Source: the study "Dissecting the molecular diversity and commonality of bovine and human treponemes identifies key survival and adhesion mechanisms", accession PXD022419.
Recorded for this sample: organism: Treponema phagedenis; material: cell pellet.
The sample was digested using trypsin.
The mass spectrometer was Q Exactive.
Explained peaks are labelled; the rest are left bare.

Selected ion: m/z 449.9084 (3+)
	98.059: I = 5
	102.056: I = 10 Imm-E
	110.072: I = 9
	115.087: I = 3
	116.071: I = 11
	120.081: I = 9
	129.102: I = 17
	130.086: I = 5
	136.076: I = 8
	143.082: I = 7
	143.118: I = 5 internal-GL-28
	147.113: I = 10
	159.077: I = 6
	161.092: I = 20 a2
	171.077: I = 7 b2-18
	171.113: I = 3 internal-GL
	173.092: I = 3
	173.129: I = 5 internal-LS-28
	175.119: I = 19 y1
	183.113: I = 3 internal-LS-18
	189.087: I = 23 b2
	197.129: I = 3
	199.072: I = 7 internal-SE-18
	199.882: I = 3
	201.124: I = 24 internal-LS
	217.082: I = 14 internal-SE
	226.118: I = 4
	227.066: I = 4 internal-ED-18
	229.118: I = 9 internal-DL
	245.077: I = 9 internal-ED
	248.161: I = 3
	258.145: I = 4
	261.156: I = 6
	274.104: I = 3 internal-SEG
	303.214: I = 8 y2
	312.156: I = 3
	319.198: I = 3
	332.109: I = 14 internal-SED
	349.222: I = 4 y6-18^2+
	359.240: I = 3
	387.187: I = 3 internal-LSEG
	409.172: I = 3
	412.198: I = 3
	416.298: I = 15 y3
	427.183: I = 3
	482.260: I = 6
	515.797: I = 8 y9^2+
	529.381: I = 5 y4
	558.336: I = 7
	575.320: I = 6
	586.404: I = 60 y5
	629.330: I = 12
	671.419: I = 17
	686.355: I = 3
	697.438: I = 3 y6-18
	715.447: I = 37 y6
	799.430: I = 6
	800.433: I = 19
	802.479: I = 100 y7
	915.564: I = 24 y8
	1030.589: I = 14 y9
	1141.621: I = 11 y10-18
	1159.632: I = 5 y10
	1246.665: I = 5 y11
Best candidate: TSEDLSEGLLKR
ID confidence: very high, 99%
Modifications: none; Molecular formula: C56H98N16O22; Calculated mass: 1346.7042 Da; Bond coverage: 11 of 11; Source protein: Tetratricopeptide repeat protein (FUT82_15070, A0A0B7GWD4); Position in protein: 616-627; Precursor neutral mass: 1346.703 Da